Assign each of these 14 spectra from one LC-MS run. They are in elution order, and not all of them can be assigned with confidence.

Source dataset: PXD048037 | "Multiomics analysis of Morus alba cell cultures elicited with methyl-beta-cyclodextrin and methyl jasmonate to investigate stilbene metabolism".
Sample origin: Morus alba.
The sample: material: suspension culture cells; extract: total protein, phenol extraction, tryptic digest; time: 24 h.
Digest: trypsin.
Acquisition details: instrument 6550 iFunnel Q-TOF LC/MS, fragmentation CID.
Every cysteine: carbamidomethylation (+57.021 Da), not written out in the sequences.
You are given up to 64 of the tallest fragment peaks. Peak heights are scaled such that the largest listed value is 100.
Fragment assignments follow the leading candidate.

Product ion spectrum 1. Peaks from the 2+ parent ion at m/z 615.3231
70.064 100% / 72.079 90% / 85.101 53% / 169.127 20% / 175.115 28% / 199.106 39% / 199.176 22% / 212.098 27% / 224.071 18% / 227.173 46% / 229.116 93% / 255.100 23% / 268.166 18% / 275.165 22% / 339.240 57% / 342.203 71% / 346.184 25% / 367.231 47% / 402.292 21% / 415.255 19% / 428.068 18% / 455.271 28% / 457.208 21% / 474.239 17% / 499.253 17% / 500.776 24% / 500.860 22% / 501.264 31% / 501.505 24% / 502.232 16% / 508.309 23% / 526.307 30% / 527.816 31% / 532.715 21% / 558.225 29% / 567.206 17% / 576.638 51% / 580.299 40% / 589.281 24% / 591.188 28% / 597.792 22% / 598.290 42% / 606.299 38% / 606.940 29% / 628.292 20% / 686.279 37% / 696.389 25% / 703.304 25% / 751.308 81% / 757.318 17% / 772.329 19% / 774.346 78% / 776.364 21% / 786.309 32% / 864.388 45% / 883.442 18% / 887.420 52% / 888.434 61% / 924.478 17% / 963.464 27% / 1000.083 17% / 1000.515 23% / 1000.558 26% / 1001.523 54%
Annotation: -
First choice: unidentified
Observed mass: 1228.632 Da
Seems to contain ions of: VEIIANDQGNR, 2+, precursor 614.82. Ions: b2+ 229.116, b3+ 342.203, y3+ 346.184, y4+ 474.239, y7+ 774.346, y9+ 1000.515

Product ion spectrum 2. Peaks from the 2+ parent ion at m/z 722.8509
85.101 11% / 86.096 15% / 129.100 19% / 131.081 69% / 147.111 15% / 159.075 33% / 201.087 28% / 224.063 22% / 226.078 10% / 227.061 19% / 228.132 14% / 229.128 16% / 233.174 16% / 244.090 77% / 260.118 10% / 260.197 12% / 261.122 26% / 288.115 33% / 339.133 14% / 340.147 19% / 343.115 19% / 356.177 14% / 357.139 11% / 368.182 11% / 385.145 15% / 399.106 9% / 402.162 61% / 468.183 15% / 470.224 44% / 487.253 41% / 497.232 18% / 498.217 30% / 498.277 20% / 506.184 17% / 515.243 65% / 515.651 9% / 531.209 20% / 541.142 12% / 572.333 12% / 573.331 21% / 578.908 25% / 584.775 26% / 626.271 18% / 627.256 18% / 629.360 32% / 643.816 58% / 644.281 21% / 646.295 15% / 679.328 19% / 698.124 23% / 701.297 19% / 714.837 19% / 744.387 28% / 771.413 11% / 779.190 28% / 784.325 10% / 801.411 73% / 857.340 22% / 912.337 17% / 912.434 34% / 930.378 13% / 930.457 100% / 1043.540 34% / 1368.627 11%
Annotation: -
First choice: no peptide assigned
Observed mass: 1443.687 Da

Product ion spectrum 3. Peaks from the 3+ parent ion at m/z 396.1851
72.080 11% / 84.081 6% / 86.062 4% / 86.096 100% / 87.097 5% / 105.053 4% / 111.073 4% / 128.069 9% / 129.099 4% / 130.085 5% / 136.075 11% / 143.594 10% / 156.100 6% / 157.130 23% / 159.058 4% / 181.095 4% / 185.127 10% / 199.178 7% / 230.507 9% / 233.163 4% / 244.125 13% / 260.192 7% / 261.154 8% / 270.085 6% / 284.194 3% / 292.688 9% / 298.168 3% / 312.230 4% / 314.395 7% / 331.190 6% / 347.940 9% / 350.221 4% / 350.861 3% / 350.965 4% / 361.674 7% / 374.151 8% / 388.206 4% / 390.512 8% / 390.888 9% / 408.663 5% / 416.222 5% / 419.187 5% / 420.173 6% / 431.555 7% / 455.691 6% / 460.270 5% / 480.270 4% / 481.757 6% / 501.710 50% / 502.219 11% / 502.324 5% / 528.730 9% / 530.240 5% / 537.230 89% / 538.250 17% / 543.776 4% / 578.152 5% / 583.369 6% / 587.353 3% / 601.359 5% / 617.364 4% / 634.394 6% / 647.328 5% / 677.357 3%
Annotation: -
First choice: no peptide assigned
Observed mass: 1185.533 Da

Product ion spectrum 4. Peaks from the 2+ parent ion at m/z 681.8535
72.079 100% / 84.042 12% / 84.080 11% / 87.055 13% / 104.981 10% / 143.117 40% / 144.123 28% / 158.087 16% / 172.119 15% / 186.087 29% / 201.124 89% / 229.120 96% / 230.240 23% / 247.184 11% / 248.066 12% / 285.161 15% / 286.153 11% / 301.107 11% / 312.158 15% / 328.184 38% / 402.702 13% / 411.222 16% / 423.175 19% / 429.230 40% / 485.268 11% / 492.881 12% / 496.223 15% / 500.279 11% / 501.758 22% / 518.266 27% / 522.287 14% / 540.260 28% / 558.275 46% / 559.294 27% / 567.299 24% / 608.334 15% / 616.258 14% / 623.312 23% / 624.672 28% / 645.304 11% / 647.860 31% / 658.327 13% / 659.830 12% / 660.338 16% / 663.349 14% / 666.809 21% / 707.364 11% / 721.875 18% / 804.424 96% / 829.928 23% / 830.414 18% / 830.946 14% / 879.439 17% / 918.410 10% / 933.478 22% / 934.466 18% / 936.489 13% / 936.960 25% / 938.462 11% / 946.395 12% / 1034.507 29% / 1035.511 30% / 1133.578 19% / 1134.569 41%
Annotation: -
First choice: no confident match
Observed mass: 1361.692 Da

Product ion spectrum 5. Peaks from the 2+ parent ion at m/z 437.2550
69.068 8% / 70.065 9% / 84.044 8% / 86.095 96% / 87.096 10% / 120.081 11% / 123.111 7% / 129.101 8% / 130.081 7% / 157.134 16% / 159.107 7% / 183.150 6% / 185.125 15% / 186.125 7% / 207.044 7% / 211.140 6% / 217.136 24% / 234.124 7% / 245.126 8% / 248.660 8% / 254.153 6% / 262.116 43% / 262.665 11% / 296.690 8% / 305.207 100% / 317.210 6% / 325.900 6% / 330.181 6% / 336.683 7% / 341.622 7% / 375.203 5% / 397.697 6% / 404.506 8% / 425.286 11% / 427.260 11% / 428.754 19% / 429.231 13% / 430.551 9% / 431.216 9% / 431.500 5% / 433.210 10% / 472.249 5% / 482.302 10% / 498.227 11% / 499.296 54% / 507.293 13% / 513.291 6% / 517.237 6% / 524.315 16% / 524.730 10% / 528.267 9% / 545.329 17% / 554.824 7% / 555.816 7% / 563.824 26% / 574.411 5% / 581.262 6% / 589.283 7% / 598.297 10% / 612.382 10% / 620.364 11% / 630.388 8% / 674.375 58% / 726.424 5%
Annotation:
ion	m/z
y4+	499.296
y5+	612.382
y6+	726.424
b2+	262.116
b3+	375.203
b4+	472.249
a2+	234.124
immonium P	70.065
immonium L/I	86.095
immonium F	120.081
First choice: FNIPNIR
Estimated confidence: 30%
Alternatives: other, 70%
Observed mass: 872.495 Da

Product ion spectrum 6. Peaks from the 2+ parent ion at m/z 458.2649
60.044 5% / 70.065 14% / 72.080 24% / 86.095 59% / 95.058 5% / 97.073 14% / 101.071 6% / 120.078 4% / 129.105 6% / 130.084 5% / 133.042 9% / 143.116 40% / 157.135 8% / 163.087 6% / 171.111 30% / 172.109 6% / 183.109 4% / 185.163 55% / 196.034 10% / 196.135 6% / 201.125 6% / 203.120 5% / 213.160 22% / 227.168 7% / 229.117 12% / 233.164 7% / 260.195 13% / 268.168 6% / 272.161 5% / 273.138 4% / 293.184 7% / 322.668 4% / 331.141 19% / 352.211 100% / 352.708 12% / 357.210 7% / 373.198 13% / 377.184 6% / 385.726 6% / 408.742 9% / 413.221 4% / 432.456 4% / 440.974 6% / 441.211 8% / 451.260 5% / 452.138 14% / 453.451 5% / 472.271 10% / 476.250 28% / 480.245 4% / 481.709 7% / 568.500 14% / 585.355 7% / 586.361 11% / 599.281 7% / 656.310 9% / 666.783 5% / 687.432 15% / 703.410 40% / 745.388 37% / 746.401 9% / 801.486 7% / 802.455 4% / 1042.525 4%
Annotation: -
First choice: unknown
Observed mass: 914.515 Da

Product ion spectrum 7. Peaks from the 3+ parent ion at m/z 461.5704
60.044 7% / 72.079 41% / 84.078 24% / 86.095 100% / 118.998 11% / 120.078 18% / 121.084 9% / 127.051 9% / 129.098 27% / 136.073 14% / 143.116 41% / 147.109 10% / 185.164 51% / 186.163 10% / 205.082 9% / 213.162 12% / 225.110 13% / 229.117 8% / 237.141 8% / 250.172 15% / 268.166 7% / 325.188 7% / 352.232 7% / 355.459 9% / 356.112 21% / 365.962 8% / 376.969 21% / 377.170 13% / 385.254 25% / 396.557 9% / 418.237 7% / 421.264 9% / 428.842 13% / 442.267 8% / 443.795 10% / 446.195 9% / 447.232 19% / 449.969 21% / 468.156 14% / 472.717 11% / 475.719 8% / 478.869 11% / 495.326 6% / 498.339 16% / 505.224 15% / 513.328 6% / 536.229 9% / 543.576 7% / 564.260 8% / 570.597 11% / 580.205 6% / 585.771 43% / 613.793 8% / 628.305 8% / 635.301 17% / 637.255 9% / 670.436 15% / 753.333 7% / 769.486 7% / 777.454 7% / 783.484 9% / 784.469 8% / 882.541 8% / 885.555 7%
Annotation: -
First choice: no reliable match
Observed mass: 1381.689 Da

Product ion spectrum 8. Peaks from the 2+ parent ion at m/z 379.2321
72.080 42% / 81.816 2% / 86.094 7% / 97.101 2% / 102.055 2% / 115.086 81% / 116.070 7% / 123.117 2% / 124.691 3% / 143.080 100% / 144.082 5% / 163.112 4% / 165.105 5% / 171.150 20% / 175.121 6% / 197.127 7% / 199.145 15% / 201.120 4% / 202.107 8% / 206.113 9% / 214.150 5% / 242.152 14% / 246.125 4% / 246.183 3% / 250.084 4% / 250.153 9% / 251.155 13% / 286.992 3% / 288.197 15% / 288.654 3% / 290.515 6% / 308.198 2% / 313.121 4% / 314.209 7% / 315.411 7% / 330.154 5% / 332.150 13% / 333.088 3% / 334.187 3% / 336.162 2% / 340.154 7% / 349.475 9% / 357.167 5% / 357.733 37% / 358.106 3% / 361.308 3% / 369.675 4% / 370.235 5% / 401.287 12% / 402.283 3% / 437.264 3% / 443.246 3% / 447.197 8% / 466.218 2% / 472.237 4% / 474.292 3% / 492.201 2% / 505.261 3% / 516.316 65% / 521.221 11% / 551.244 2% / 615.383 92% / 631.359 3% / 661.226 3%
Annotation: -
First choice: no peptide assigned
Observed mass: 756.450 Da

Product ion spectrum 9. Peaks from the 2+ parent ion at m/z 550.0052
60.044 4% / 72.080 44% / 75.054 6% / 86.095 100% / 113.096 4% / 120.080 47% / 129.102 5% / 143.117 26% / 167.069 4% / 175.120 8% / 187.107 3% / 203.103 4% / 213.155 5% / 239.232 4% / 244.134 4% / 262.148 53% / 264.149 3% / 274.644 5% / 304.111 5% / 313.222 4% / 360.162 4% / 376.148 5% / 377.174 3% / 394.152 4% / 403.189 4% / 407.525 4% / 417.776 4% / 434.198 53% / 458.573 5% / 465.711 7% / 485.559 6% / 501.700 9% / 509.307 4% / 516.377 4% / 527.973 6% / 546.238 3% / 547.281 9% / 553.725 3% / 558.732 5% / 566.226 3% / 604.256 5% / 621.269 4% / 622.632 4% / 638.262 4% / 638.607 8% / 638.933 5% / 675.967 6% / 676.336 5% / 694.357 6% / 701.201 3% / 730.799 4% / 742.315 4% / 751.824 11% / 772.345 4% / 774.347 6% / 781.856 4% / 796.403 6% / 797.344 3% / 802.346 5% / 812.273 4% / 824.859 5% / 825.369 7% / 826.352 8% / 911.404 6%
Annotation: -
First choice: none found
Observed mass: 1097.996 Da

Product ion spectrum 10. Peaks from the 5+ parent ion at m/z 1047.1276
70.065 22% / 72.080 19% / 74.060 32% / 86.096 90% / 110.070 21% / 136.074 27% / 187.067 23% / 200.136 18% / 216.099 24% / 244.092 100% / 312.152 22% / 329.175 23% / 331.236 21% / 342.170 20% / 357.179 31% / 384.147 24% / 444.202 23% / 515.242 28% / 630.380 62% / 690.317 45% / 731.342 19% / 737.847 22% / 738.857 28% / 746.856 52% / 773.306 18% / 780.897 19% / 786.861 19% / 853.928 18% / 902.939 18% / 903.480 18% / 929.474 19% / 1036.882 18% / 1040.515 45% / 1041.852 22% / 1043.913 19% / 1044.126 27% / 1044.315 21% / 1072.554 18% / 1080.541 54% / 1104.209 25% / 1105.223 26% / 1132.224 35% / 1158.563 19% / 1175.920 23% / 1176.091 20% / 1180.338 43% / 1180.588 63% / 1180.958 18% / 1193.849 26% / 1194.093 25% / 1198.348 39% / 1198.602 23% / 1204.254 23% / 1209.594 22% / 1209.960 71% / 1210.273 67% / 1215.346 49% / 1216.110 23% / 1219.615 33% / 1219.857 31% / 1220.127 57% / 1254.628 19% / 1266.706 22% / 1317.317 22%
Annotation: -
First choice: no peptide assigned
Observed mass: 5230.602 Da

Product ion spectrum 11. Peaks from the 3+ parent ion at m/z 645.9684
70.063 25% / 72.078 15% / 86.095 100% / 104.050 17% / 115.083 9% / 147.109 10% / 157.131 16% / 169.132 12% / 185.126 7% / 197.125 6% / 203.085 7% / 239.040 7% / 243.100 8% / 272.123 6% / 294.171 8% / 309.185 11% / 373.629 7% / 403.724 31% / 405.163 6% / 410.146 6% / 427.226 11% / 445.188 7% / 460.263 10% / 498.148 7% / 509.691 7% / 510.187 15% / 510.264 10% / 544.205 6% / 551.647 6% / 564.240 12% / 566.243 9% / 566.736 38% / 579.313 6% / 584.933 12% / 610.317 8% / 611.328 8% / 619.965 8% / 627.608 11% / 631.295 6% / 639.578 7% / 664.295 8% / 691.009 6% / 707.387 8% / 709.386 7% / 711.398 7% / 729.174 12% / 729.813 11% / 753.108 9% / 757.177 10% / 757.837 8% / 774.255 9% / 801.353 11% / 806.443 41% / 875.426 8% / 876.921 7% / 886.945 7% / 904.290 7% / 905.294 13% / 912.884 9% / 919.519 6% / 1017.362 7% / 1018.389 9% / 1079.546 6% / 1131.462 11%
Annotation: -
First choice: no peptide assigned
Observed mass: 1934.883 Da

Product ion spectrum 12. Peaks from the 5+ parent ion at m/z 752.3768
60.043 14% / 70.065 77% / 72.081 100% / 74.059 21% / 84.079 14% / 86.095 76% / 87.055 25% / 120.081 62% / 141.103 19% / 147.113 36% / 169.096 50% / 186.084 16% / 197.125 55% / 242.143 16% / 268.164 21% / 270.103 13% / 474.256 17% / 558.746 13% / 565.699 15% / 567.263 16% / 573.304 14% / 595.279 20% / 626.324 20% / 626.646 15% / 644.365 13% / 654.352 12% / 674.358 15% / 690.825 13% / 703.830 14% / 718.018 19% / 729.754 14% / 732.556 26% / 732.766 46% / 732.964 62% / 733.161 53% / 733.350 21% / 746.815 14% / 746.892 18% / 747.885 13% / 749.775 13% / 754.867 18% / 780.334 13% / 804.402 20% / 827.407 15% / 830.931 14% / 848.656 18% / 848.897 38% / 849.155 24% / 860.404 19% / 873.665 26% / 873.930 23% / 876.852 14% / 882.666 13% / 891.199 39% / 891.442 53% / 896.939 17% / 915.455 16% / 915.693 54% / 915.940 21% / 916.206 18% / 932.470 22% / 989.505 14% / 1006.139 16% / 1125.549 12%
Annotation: -
First choice: unassigned
Observed mass: 3756.848 Da

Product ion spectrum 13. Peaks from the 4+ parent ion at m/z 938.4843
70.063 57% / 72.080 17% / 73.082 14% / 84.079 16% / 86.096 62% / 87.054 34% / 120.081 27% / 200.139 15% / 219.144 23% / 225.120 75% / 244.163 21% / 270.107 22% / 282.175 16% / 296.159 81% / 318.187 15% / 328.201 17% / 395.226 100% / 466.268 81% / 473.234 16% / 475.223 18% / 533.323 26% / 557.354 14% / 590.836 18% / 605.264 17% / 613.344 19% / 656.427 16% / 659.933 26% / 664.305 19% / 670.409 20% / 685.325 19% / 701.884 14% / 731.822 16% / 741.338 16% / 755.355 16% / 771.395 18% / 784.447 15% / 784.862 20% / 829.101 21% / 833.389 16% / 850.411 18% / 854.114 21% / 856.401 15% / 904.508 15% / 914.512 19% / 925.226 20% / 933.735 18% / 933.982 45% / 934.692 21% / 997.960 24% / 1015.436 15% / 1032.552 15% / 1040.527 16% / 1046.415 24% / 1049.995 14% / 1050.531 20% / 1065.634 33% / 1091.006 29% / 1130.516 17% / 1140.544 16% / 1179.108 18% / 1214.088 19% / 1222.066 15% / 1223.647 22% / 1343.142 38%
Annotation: -
First choice: unknown
Observed mass: 3749.908 Da

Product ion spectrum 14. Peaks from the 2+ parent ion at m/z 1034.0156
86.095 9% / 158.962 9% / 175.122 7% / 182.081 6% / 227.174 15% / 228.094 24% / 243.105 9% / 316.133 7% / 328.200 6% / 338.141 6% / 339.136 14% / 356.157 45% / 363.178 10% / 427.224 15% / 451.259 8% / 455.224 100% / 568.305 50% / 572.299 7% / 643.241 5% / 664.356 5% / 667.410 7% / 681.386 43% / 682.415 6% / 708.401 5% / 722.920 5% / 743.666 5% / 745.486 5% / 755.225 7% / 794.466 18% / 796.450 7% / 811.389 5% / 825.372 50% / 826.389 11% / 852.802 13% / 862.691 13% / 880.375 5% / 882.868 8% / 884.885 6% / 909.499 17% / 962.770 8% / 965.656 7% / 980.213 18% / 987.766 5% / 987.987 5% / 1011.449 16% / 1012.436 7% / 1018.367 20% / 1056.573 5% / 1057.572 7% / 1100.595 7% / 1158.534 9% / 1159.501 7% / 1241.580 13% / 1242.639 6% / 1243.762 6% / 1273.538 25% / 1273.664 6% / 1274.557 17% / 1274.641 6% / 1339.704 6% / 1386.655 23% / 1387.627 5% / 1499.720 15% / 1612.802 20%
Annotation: -
First choice: unknown
Observed mass: 2066.017 Da